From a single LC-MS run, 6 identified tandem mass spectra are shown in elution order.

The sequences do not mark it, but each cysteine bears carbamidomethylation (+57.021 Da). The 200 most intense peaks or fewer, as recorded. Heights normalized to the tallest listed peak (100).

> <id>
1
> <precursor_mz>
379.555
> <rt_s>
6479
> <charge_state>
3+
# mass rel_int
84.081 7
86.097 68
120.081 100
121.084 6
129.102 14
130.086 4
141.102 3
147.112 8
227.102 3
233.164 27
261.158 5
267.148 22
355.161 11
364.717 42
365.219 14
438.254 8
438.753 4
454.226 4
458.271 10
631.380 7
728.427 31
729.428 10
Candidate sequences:
1) LFFPEQVKK isolated at M+1 (confidence 99%)
Mods: none
Formula: C56H86N12O13
Theoretical neutral mass: 1134.6437 Da
Stretches of unproven order: L1-F2, E5-K8
Assignments: 147.112 is y1, 631.380 is y5, 728.427 is y6, 364.717 is y6^2, 438.254 is y7^2, 261.158 is b2, 129.102 is y1-H2O, 130.086 is y1-NH3, 233.164 is a2, 227.102 is int. PE, 355.161 is int. PEQ, 454.226 is int. PEQV, 84.081 is imm. K-NH3, 86.097 is imm. L/I, 120.081 is imm. F, 121.084 is imm. F iso1, 365.219 is y6^2 iso1, 438.753 is y7^2 iso1, 729.428 is y6 iso1

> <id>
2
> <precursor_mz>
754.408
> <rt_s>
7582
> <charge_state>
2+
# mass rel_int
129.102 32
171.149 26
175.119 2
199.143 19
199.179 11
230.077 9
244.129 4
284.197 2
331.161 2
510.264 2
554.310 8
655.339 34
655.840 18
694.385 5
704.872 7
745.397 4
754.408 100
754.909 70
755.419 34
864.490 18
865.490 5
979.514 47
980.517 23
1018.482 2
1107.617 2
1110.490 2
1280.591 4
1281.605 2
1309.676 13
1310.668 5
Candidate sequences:
1) VVSDKN(deam)GLALTFSR (confidence 99%)
Mods: deamidation on N6
Formula: C66H110N18O22
Theoretical neutral mass: 1506.8042 Da
Stretches of unproven order: S3-D4, G7-L8, A9-L10, T11-S13
Assignments: 175.119 is y1, 510.264 is y4, 694.385 is y6, 864.490 is y8, 979.514 is y9, 1107.617 is y10, 554.310 is y10^2, 1309.676 is y12, 655.339 is y12^2, 704.872 is y13^2, 199.143 is b2, 171.149 is a2, 745.397 is precursor-H2O^2, 754.408 is precursor^2, 244.129 is int. DK, 331.161 is int. SDK, 655.840 is y12^2 iso1, 754.909 is precursor^2 iso1, 865.490 is y8 iso1, 980.517 is y9 iso1, 1310.668 is y12 iso1

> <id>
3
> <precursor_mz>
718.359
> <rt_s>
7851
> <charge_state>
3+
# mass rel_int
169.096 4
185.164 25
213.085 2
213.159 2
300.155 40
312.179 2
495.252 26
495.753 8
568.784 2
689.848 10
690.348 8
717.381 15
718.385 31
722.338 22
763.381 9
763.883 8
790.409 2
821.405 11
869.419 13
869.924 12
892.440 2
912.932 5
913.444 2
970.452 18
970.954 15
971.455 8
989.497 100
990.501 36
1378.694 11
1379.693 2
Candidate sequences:
1) VIDSPDFPEAYKTEASAGVR isolated at M+1 (confidence 90%)
Mods: none
Formula: C95H146N24O33
Theoretical neutral mass: 2151.0484 Da
Stretches of unproven order: V1-I2, P5-D6, P8-K12, T13-R20
Assignments: 790.409 is y8, 1378.694 is y13, 689.848 is y13^2, 763.381 is y14^2, 869.419 is y16^2, 912.932 is y17^2, 970.452 is y18^2, 213.159 is b2, 185.164 is a2, 690.348 is y13^2 iso1, 763.883 is y14^2 iso1, 869.924 is y16^2 iso1, 970.954 is y18^2 iso1, 971.455 is y18^2 iso2, 1379.693 is y13 iso1

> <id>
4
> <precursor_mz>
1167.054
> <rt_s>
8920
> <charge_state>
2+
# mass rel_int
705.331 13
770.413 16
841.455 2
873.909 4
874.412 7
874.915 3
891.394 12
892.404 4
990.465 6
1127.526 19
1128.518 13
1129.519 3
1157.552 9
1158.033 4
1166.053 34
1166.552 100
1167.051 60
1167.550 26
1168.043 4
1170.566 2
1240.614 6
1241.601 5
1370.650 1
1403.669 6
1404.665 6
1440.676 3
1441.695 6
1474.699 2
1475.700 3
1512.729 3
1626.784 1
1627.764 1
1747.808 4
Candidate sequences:
1) VGAELDGSQ(deam)AYIHVADAAEMQR isolated at M+1 (confidence 85%)
Mods: deamidation on Q9
Formula: C98H154N28O36S
Theoretical neutral mass: 2331.0801 Da
Stretches of unproven order: V1-D6, G7-Q9, A17-R22
Assignments: 705.331 is y6, 891.394 is y8, 990.465 is y9, 1127.526 is y10, 1240.614 is y11, 1403.669 is y12, 1474.699 is y13, 1747.808 is y16, 874.412 is y16^2, 1441.695 is b14, 1512.729 is b15, 1627.764 is b16, 1157.552 is precursor-H2O^2, 1158.033 is precursor-NH3^2, 1166.552 is precursor^2, 874.915 is y16^2 iso1, 892.404 is y8 iso1, 1167.051 is precursor^2 iso1, 1167.550 is precursor^2 iso2, 1168.043 is precursor^2 iso3, 1404.665 is y12 iso1, 1475.700 is y13 iso1

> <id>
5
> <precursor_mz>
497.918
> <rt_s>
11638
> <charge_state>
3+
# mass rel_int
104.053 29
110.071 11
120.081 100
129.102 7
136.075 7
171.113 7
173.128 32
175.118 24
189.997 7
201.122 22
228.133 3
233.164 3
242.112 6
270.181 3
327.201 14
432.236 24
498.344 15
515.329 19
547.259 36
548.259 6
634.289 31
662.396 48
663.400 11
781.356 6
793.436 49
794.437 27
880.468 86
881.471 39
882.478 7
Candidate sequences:
1) SGPLQLNFSDAWR isolated at M+1 (confidence 99%)
Mods: none
Formula: C67H99N19O20
Theoretical neutral mass: 1489.7314 Da
Stretches of unproven order: S1-P3, L4-N7, A11-W12
Assignments: 175.118 is y1, 432.236 is y3, 547.259 is y4, 634.289 is y5, 781.356 is y6, 242.112 is b3, 120.081 is imm. F, 548.259 is y4 iso1

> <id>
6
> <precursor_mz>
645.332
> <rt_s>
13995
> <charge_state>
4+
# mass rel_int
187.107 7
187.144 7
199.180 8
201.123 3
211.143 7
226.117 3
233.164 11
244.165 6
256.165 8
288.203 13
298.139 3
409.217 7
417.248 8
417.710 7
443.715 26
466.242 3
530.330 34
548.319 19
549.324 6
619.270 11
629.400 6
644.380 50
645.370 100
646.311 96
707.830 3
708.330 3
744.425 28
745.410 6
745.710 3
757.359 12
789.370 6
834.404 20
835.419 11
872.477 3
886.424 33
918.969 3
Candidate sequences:
1) AALWLDGREPGLYDM(ox)QDVLELR isolated at M+2 (confidence 90%)
Mods: oxidation on M15
Formula: C114H178N30O36S
Theoretical neutral mass: 2575.2741 Da
Stretches of unproven order: A1-L3, W4-M15, L21-R22
Assignments: 288.203 is y2, 417.248 is y3, 530.330 is y4, 629.400 is y5, 744.425 is y6, 872.477 is y7, 256.165 is b3

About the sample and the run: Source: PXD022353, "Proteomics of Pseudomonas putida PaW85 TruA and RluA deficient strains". Organism of origin: Pseudomonas putida KT2440. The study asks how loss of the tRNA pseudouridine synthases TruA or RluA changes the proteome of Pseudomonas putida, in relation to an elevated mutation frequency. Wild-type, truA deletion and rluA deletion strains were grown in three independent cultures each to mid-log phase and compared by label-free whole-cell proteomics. Proteins were cut into peptides with trypsin. The spectra were recorded on LTQ Orbitrap XL.